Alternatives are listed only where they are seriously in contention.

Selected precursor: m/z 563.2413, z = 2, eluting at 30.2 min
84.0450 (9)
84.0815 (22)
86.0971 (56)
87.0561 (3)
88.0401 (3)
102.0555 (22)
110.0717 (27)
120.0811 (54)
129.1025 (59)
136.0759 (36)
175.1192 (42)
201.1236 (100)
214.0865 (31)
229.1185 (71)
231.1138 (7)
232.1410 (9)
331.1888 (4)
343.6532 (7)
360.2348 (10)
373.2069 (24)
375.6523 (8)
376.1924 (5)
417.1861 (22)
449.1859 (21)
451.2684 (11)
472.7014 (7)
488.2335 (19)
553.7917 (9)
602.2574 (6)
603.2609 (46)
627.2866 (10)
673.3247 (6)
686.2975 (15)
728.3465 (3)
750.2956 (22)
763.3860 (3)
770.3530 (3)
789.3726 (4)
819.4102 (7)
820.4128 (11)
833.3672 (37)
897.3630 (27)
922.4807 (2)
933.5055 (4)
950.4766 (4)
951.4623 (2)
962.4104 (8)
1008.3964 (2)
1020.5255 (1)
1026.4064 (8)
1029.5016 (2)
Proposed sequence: VEFM[Oxidation]DDTSR[Label:13C(6)15N(4)]
ID confidence: almost certain, 99%
PTMs: oxidation on M4 and a heavy SILAC label on R9
Error: -0.3 ppm
Share of listed intensity explained: 56%
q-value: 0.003
From protein: Small ribosomal subunit protein eS28 (Rps28, P62858)
Location: 32-40
Organism: Mus musculus
Ion assignments:
immonium E-18: 84.0450
immonium D: 88.0401
immonium E: 102.0555
immonium F: 120.0811
a2: 201.1236
b2: 229.1185
y6-64^2+: 343.6532
y3: 373.2069
y6^2+: 375.6523
y7-64^2+: 417.1861
y7^2+: 449.1859
y4: 488.2335
y5: 603.2609
y6-64: 686.2975
y6: 750.2956
y7-64: 833.3672
y7: 897.3630
y8-64: 962.4104
y8-18: 1008.3964
y8: 1026.4064

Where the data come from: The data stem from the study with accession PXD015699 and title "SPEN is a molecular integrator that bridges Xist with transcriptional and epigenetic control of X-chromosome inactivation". The origin of the sample is Mus musculus. Conditions of this sample: material: nuclear extract; extract: GFP-trap immunoprecipitate. Proteins were proteolysed with trypsin. Instrument: Q Exactive HF-X (fragmentation by HCD).